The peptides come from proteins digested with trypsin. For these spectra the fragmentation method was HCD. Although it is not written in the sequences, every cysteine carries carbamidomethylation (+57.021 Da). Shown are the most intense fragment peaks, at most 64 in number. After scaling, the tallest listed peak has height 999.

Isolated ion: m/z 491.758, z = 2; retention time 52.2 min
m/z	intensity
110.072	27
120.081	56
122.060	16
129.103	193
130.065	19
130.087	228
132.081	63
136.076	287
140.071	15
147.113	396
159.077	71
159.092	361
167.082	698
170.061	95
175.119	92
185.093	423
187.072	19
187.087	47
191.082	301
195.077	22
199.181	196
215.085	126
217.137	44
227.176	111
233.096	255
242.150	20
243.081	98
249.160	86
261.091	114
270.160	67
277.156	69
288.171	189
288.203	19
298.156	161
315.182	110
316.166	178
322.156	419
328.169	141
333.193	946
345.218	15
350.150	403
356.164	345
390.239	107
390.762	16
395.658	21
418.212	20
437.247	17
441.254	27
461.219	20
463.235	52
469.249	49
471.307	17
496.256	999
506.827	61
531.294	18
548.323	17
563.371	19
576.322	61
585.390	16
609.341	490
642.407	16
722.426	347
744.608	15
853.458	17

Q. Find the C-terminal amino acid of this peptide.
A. Lysine, i.e. K.

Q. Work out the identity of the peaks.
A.
129.10 → y1-18
130.09 → y1-17
136.08 → Imm-Y
147.11 → y1
159.09 → Imm-W
199.18 → int(LL-28)
227.18 → int(LL)
233.10 → a2
243.08 → b2-18
249.16 → int(LY-28)
261.09 → b2
277.16 → int(LY)
315.18 → y2-18
316.17 → y2-17
322.16 → int(YW-28)
333.19 → y2
350.15 → int(YW)
356.16 → b3-18
390.24 → int(LLY)
463.24 → int(LYW)
469.25 → b4-18
496.26 → y3
576.32 → int(LLYW)
609.34 → y4
722.43 → y5
853.46 → y6

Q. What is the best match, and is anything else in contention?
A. EMLLYWK, very strong

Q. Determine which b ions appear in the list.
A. b2.

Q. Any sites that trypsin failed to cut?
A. No missed sites.